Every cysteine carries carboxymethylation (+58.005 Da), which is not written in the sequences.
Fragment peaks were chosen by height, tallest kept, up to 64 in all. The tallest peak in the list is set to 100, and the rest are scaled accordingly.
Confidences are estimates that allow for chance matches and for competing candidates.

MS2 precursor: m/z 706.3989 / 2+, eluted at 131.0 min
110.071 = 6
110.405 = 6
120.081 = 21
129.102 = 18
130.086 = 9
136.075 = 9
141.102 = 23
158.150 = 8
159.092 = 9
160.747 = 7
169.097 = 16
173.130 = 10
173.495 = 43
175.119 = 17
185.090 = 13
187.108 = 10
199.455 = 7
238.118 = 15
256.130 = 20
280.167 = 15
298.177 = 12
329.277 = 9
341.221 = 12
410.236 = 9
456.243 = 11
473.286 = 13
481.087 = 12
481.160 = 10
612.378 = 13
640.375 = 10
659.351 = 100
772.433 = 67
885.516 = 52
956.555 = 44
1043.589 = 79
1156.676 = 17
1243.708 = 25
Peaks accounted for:
y1 +R	175.119
y5	473.286
y7 +GE	659.351
y8 +I	772.433
y9 +L	885.516
y10 +A	956.555
y11 +S	1043.589
y12 +L	1156.676
y13 +S	1243.708
b2 +AP	169.097
b3 +S	256.130
b5 +LS	456.243
b7 +AL	640.375
b3-18	238.118
a2	141.102
a7	612.378
PSL-18 internal	280.167
PSL internal	298.177
Matches:
- APSLSALIGEAVGAR	0.99
Modifications: none; Formula: C61H106N18O20; Share of listed intensity explained: 71%; Organism: Homo sapiens; Neutral mass: 1410.783 Da; Peptide ends: one end was not made by the enzyme

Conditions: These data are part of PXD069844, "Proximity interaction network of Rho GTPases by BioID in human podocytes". This sample is of Homo sapiens origin. Conditions of this sample: material: immortalized podocytes, streptavidin pulldown. Enzyme used for proteolysis: trypsin. The measurements were made on Orbitrap Fusion.